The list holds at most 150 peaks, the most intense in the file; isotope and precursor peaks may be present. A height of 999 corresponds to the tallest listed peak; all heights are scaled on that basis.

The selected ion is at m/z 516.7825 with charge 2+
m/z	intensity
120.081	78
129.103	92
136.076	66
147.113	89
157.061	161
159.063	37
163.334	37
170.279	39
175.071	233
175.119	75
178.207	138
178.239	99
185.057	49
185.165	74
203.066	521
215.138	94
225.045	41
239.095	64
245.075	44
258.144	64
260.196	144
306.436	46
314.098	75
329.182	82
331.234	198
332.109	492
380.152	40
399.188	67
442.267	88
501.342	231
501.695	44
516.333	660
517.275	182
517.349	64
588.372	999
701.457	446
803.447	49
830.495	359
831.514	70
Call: SDEISGLALK (99%)
Modified residues: none | Chemical formula: C44H77N11O17 | Monoisotopic mass: 1031.5499 Da | Mass error: +0.5 ppm | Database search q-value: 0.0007 | Source protein: Uncharacterized protein LOC113501910 isoform X1 (LOC113501910, A0A7E5WED3) | Organism: Trichoplusia ni | Stretches of unproven order: S1-D2, G6-L7
Matched peaks:
- y1-H2O, 129.10
- y1, 147.11
- a2, 175.07
- b2-H2O, 185.06
- b2, 203.07
- internal-DE, 245.08
- internal-ISG, 258.14
- y2, 260.20
- b3-H2O, 314.10
- internal-SGLA, 329.18
- y3, 331.23
- b3, 332.11
- y5, 501.34
- y6, 588.37
- y7, 701.46
- y8, 830.50

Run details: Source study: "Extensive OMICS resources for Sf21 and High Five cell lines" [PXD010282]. Species listed for the study: Spodoptera frugiperda and Trichoplusia ni. Conditions of this sample: strain: High Five; material: cells; extract: tryptic peptides, high pH reversed-phase prefractionated; method: MaxQuant Andromeda peak list, HCD FTMS. Protease used: trypsin. Fragment peaks have been charge-reduced to 1+ wherever their charge could be determined.